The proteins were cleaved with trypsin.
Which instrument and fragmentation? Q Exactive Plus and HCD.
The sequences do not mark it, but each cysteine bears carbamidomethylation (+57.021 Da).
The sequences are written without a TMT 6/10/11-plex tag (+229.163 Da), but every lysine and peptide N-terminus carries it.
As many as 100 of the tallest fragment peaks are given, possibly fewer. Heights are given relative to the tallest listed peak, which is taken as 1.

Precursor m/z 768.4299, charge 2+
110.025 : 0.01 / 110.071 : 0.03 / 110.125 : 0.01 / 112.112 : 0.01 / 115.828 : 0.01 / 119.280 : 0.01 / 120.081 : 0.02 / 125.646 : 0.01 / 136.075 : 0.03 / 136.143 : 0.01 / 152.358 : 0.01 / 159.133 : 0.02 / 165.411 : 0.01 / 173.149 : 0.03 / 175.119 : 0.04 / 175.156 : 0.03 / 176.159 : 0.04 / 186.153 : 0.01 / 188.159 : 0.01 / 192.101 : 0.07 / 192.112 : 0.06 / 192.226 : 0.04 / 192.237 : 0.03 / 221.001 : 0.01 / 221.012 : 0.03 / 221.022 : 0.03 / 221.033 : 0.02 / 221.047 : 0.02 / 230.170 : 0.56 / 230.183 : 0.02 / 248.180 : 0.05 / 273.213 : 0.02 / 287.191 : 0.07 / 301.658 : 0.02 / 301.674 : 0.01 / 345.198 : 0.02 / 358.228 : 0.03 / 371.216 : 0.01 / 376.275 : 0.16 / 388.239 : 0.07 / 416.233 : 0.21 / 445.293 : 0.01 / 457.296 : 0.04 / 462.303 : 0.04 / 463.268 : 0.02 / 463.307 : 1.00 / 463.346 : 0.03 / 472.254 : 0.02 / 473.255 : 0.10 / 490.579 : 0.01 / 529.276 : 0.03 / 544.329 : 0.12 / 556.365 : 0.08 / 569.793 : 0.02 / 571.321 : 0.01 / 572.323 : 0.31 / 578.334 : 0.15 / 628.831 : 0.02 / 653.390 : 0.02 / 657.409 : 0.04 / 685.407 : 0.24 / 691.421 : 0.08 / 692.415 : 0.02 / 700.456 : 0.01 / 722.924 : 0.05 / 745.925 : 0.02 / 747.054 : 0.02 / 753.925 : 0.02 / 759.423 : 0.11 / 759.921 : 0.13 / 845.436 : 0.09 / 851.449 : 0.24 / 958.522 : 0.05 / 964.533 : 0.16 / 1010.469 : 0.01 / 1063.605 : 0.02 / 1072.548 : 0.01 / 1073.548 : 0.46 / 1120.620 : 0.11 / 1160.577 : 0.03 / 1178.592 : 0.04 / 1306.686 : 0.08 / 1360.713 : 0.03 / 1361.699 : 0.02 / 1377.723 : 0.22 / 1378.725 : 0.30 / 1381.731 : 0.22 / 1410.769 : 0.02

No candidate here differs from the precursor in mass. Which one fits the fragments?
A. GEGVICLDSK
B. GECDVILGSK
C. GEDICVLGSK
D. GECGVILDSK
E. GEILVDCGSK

Option: A; peptide: GEGVICLDSK. Match counts for b and y ions: 17 for A, 7 for B, 7 for C, 11 for D and 7 for E.

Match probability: 99%
Peak identities:
m/z 230.170: whole tag
m/z 287.191: b1
m/z 376.275: y1
m/z 388.239: a2
m/z 416.233: b2
m/z 445.293: y2-18
m/z 463.307: y2
m/z 473.255: b3
m/z 544.329: a4
m/z 572.323: b4
m/z 578.334: y3
m/z 657.409: a5
m/z 685.407: b5
m/z 691.421: y4
m/z 759.423: parent-18(2+)
m/z 759.921: parent-17(2+)
m/z 845.436: b6
m/z 851.449: y5
m/z 958.522: b7
m/z 964.533: y6
m/z 1063.605: y7
m/z 1073.548: b8
m/z 1120.620: y8
m/z 1160.577: b9